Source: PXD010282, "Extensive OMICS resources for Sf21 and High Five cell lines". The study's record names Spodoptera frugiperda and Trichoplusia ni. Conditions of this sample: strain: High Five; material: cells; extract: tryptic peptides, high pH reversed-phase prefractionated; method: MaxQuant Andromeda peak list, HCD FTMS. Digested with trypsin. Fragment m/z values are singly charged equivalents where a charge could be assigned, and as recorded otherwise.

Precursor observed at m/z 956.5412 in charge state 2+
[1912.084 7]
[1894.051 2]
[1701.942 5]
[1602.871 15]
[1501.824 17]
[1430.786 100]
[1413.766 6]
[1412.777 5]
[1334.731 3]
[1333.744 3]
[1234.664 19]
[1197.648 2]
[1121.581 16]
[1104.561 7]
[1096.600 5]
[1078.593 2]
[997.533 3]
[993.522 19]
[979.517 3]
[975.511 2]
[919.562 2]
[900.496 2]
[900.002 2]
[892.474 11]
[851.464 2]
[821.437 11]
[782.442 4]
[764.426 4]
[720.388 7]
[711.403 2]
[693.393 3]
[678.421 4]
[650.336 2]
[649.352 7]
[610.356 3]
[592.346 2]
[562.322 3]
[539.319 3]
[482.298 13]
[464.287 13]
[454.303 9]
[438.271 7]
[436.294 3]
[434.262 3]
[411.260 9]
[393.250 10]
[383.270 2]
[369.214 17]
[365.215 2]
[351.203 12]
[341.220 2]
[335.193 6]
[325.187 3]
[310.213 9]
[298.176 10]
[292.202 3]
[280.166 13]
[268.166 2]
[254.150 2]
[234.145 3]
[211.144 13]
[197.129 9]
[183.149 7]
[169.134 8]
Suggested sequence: LPVTAPVLQTATASQVTSK
Match confidence: 0.99
Lower-ranked matches: n/a
Calculated monoisotopic mass: 1911.0677 Da | Error: +0.1 ppm | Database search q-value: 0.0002 | Species: Trichoplusia ni | Measured neutral mass: 1911.068 Da | Order not fixed by the main ion series: S18-K19
Labelled peaks:
m/z 234.145: y2
m/z 335.193: y3
m/z 434.262: y4
m/z 562.322: y5
m/z 649.352: y6
m/z 720.388: y7
m/z 821.437: y8
m/z 892.474: y9
m/z 993.522: y10
m/z 1121.581: y11
m/z 1234.664: y12
m/z 1333.744: y13
m/z 1430.786: y14
m/z 1501.824: y15
m/z 1602.871: y16
m/z 1701.942: y17
m/z 900.002: y18^2
m/z 211.144: b2
m/z 310.213: b3
m/z 411.260: b4
m/z 482.298: b5
m/z 678.421: b7
m/z 919.562: b9
m/z 975.511: y10-H2O
m/z 1104.561: y11-NH3
m/z 1412.777: y14-H2O
m/z 1413.766: y14-NH3
m/z 292.202: b3-H2O
m/z 393.250: b4-H2O
m/z 464.287: b5-H2O
m/z 183.149: a2
m/z 454.303: a5
m/z 1912.084: precursor
m/z 169.134: internal PV-CO
m/z 197.129: internal PV
m/z 268.166: internal APV
m/z 280.166: internal PVT-H2O
m/z 298.176: internal PVT
m/z 341.220: internal VLQ
m/z 369.214: internal PVTA
m/z 438.271: internal PVLQ
m/z 539.319: internal PVLQT
m/z 610.356: internal PVLQTA
m/z 900.496: y18^2 iso1